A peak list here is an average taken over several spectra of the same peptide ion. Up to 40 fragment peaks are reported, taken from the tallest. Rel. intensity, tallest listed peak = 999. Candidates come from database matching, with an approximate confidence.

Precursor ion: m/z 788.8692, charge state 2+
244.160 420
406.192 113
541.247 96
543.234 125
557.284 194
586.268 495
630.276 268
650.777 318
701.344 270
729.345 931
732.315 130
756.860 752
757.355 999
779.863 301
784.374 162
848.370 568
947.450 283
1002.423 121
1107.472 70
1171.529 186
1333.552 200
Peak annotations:
244.160	y(2)
557.284	y(5)
848.370	y(8)
947.450	y(9)
1171.529	y(11)
586.268	y(11)²⁺
650.777	y(12)²⁺
732.315	y(13)²⁺
406.192	b(3)
630.276	b(5)
729.345	b(6)
1107.472	b(10)
1333.552	b(12)
784.374	y(8)-CH4SO
1002.423	b(9)-H2O
701.344	a(6)
756.860	precursor-CH4SO²⁺
779.863	precursor-H2O²⁺
757.355	precursor-CH4SO²⁺+i
ID: IYESHVGM[Oxidation]SSPEPK, 99%
Formula: C68H105N17O24S; Monoisotopic mass: 1575.7239 Da; Backbone bonds with an ion: 8 of 13; Stretches of unproven order: S4-H5, G7-S9, P11-E12, P13-K14

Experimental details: Source organism: Zea mays. Fragmentation used: CID.